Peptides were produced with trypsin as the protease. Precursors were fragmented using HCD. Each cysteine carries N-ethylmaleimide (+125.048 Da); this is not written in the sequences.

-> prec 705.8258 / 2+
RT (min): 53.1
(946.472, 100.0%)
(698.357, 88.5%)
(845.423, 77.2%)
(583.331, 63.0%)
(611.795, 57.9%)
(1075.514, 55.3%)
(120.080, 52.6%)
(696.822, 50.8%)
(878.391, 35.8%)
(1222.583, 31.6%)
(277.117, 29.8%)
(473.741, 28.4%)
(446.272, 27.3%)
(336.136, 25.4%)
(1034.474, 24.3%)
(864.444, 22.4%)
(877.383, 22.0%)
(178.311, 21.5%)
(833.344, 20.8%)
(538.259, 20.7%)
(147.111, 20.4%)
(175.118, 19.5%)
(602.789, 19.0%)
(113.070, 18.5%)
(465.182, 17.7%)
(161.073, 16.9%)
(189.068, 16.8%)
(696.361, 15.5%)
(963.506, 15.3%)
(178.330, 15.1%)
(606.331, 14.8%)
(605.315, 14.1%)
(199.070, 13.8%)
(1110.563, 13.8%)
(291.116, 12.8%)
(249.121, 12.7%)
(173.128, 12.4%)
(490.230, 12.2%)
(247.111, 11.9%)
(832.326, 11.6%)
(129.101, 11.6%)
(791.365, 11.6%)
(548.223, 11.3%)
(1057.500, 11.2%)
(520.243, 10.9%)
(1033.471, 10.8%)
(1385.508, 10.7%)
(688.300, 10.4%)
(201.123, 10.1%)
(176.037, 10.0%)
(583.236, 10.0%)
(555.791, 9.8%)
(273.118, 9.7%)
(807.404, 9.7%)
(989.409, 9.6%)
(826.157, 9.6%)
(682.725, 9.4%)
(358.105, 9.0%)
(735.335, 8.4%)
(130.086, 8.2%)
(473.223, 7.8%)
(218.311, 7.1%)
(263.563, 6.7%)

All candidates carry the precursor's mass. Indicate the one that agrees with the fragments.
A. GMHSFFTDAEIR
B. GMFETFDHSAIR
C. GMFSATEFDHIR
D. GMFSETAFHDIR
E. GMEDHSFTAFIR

It's B: GMFETFDHSAIR. The b and y ion matches total 4 for A, 14 for B, 7 for C, 7 for D and 4 for E.

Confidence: confident, 99%
Peak identities: y1+ +R 175.118; y4+ +SAI 446.272; y5+ +H 583.331; y6+ +D 698.357; y7+ +F 845.423; y8+ +T 946.472; y8++ 473.741; y9+ +E 1075.514; y9++ 538.259; y10+ +F 1222.583; y10++ 611.795; b2+ +GM 189.068; b3+ +F 336.136; b4+ +E 465.182; y9-H2O+ 1057.500; y10-H2O++ 602.789; b5-H2O+ 548.223; a2+ 161.073; p-H2O++ 696.822; internal-TF 249.121; internal-FE 277.117; immonium F 120.080